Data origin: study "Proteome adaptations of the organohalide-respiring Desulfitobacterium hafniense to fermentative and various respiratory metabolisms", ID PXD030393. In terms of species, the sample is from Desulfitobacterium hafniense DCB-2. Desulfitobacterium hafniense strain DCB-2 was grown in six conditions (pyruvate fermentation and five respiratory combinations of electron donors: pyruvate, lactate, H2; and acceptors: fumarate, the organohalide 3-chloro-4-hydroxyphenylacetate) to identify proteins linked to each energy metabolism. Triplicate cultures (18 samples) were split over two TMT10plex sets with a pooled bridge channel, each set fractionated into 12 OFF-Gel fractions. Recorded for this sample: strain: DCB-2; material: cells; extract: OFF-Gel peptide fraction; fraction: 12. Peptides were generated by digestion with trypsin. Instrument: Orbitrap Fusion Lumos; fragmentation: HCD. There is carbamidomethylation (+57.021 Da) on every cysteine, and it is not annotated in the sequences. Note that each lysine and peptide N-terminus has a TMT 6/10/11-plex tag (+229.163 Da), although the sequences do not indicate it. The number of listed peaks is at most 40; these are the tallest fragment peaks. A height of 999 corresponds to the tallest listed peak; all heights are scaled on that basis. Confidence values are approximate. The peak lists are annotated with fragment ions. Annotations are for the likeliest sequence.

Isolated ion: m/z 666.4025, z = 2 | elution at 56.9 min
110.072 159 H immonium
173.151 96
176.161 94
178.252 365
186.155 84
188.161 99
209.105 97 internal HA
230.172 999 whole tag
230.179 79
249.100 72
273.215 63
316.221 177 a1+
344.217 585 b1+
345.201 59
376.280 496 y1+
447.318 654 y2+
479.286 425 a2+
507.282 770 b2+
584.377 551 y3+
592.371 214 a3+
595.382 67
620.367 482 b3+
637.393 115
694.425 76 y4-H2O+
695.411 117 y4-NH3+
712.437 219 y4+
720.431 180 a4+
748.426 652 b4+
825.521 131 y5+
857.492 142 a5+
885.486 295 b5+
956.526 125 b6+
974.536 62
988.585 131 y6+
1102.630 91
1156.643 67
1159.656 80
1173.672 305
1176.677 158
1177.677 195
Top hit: NYLQHAK - secure
Mods: only the fixed ones
Explained intensity: 78%
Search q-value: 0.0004
From protein: Fumarylacetoacetate (FAA) hydrolase (Dhaf_1979, B8FRA4)
Residues: 11-17
Protein's organism: Desulfitobacterium hafniense